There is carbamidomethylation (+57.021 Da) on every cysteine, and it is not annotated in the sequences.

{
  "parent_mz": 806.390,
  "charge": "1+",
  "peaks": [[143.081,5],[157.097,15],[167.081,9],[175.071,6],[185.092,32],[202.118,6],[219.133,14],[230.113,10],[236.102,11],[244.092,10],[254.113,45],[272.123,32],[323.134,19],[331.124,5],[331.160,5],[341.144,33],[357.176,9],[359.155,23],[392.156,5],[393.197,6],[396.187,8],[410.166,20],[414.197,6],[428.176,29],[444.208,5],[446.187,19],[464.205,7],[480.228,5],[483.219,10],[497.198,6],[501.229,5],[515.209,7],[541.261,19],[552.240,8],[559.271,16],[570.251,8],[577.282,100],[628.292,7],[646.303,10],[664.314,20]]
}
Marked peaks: b2 143.08 | a3 202.12 | y2 219.13 | b3 230.11 | internal SPS-H2O 254.11 | internal SPS 272.12 | internal SPSS 359.16 | y4 393.20 | b5-H2O 396.19 | b5 414.20 | internal PSSSS 446.19 | y5 480.23 | b6-H2O 483.22 | b6 501.23 | y6-H2O 559.27 | b7-H2O 570.25 | y6 577.28 | y7-H2O 646.30 | y7 664.31
What it could be:
1. AASPSSSSL (prob. 95%)
PTMs: none
Chemical formula: C32H55N9O15
Share of listed intensity explained: 56%
Protein: PAN2-PAN3 deadenylation complex subunit PAN3 (PAN3, Q58A45)
Position in protein: 13-21
Neutral mass: 805.383 Da
Stretches of unproven order: S8-L9

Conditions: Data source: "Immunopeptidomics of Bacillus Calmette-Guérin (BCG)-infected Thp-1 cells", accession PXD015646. Conditions of this sample: organism: Homo sapiens infected with Mycobacterium bovis BCG; strain: THP-1; material: macrophage-like cells (PMA-differentiated); treatment: infection with BCG-GFP; extract: HLA class I-bound peptides (W6/32 immunoprecipitation); fraction: pooled even HPLC fractions. The analysis was done without digesting the sample with a protease. Acquisition instrument: Orbitrap Fusion Lumos.